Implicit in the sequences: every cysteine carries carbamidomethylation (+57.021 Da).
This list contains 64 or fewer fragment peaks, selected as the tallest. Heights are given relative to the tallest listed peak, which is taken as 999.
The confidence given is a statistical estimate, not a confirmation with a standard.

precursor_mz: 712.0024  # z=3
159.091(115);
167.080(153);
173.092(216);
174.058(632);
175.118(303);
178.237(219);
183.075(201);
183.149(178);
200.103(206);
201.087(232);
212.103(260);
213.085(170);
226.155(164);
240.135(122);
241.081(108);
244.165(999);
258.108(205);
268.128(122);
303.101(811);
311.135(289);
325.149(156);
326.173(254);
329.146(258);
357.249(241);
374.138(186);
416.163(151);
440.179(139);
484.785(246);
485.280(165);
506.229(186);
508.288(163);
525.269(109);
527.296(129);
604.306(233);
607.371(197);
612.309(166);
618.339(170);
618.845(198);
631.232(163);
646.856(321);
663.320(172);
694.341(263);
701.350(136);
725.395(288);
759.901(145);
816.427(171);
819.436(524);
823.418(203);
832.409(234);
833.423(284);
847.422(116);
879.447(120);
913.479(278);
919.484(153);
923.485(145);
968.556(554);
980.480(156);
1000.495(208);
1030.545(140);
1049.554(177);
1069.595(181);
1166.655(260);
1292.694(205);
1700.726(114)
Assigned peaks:
ion	m/z
b1	174.06
y2-H2O	226.16
y2	244.17
b2	303.10
internal EAQ-H2O	311.14
internal EAQ	329.15
y3	357.25
b3	374.14
y8++	484.79
internal YHLL	527.30
internal PTYHL	612.31
y11-H3PO4++	618.34
y11-H3PO4++ iso1	618.85
b5	631.23
y12-H3PO4++	646.86
internal PTYHLL	725.40
y8	968.56
y9	1069.60
y10	1166.66
y12-H3PO4	1292.69
Rank 1: [+42.0106]-MEAQELGS[+79.9663]PTPTYHLLPK (99%)
Chemical formula: C92H145N22O32PS; Precursor error: +0.0 ppm; Matched intensity: 44%; Cleavages seen: 9 of 17; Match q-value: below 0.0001; From protein: Y+L amino acid transporter 2 (Slc7a6, Q8BGK6); Protein positions: 1-18; Taxon: Mus musculus; Neutral mass: 2132.985 Da; Order not shown by the fragments: Q4-E5, L6-S8, P11-L15, P17-K18

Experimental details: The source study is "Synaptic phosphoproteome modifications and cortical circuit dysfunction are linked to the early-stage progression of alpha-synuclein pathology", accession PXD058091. Organism: Mus musculus. Conditions of this sample: strain: C57; material: sensorimotor cortex homogenate; treatment: alpha-synuclein preformed fibrils; time: 3 months post-injection; extract: phosphopeptide enrichment (PolyMAC). The proteins underwent trypsin digestion. Which instrument and fragmentation? Orbitrap Fusion Lumos and HCD.